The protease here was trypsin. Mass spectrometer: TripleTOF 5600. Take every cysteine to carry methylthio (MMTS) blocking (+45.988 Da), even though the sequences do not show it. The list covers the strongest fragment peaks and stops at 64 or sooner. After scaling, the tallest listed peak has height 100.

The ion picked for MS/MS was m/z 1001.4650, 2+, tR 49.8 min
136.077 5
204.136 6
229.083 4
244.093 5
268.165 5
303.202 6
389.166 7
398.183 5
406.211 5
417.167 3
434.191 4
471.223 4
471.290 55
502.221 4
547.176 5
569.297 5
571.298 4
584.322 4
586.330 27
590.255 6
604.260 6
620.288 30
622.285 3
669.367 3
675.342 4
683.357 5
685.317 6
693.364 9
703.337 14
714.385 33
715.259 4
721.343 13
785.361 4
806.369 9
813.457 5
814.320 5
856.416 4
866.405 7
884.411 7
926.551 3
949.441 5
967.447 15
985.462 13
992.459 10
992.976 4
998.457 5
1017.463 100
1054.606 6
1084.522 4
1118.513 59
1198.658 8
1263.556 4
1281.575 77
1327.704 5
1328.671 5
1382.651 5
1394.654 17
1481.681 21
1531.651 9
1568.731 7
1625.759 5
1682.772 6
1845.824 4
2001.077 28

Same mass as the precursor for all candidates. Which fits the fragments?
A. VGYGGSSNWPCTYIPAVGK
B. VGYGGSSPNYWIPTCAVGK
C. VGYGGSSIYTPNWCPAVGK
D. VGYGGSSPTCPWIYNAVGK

Option: C; peptide: VGYGGSSIYTPNWCPAVGK. Matched b and y ions per candidate: 11 for A, 11 for B, 19 for C and 10 for D.

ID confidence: high, 99%
Labelled peaks:
y(9): 1017.463
y(11): 1281.575
y(10): 1118.513
y(5): 471.290
y(6): 620.288
y(13): 1481.681
y(12): 1394.654
b(10)-H2O: 967.447
b(8)-H2O: 703.337
b(8): 721.343
b(10): 985.462
parent-H2O++: 992.459
b(14): 1531.651
y(7): 806.369
a(8): 693.364
b(9)-H2O: 866.405
b(9): 884.411
y(14): 1568.731
y(2): 204.136
y(16): 1682.772
y(3): 303.202
b(7)-H2O: 590.255
immonium Y: 136.077
int PAV: 268.165
int PNWC: 547.176
b(13): 1382.651
int PNW: 398.183
y(15): 1625.759
a(9): 856.416
y(11)-H2O: 1263.556
int PNWCPA: 715.259
parent-H2O++ 13C: 992.976
y(17): 1845.824
int CPAV: 417.167